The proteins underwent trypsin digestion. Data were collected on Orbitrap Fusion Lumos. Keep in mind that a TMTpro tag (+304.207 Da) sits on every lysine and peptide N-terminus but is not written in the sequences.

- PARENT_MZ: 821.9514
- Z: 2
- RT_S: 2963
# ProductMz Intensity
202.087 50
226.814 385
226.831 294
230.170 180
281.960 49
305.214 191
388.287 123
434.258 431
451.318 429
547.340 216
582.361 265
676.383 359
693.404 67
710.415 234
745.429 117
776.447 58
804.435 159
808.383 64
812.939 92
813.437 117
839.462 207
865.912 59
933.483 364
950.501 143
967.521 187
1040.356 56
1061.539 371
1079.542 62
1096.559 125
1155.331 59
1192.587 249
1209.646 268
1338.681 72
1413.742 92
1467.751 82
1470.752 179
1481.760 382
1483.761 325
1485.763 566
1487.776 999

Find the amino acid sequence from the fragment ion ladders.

Charge 2+ and m/z 821.9514 put the neutral mass of the precursor at 1641.888 Da.

y ions read from the C-terminal end; the starting point is water plus a proton (19.018):
y1 451.318: +432.300 = K(+304.21)
y2 582.361: +131.043 = M
y3 710.415: +128.054 = Q
y4 839.462: +129.047 = E
y5 967.521: +128.059 = Q
y6 1096.559: +129.038 = E
y7 1209.646: +113.087 = L/I
Taking the last y ion from MH+ leaves 433.25 = possibly E, after taking off the terminal +304.21

The b ions, taken from the N-terminus, build up from a proton (1.007):
b1 434.258: +433.251 = possibly E, after taking off the terminal +304.21
b2 547.340: +113.082 = L/I
b3 676.383: +129.043 = E
b4 804.435: +128.052 = Q
b5 933.483: +129.048 = E
b6 1061.539: +128.056 = Q
b7 1192.587: +131.048 = M
End of the b ladder to MH+ - H2O: 432.30 = K(+304.21)

That gives [433.251 Da]LEQEQMK; these steps do not settle the rest. L = Leu or Ile.

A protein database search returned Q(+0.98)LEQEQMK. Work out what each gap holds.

- (+304.21)-Q(+0.98): calculated 433.250, observed 433.251
The whole peptide comes to 1641.889 Da, against 1641.888 measured.

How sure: very high
Peak assignments: tag ion = 305.214 | b(1) = 434.258 | y(1) = 451.318 | b(2) = 547.340 | y(2) = 582.361 | b(3) = 676.383 | y(3) = 710.415 | a(4) = 776.447 | b(4) = 804.435 | precursor-18(2+) = 812.939 | precursor-17(2+) = 813.437 | y(4) = 839.462 | b(5) = 933.483 | y(5)-17 = 950.501 | y(5) = 967.521 | b(6) = 1061.539 | y(6)-17 = 1079.542 | y(6) = 1096.559 | b(7) = 1192.587 | y(7) = 1209.646